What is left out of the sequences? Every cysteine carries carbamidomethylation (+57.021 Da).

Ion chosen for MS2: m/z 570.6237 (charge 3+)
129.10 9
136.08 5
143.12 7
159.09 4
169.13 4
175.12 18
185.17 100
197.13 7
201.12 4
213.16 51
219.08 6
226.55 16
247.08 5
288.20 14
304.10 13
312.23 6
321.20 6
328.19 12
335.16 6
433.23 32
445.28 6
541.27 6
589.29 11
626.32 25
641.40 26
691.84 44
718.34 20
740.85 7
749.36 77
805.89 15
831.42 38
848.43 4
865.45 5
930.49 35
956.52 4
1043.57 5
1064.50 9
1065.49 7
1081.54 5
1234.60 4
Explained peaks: y1 = 175.12 | y6 = 865.45 | y6++ = 433.23 | y8 = 1081.54 | y8++ = 541.27 | y10++ = 626.32 | y11++ = 691.84 | y12++ = 749.36 | y13++ = 805.89 | b2 = 213.16 | b3 = 328.19 | y6-NH3 = 848.43 | y8-NH3 = 1064.50 | y9-NH3++ = 589.29 | y10-NH3 = 1234.60 | y12-NH3++ = 740.85 | a2 = 185.17 | int(DM-CO) = 219.08 | int(DM) = 247.08 | int(DMG) = 304.10 | Y immonium = 136.08
Putative peptide: VIDMGITDYEELRR
Probability: 0.99
Modified residues: none | Elemental formula: C73H120N20O25S | Calculated monoisotopic mass: 1708.8454 Da | Share of listed intensity explained: 67% | Bond coverage: 7 of 13 | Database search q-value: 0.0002 | Residues whose order the peaks leave open: G5-I6, T7-D8, Y9-R13

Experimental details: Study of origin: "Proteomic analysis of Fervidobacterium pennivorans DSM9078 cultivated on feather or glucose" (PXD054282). The sample comes from Fervidobacterium pennivorans DSM 9078. Sample conditions: strain: DSM 9078; genome: CP003260. Proteins were cut into peptides with trypsin. The instrument was Orbitrap Exploris 480.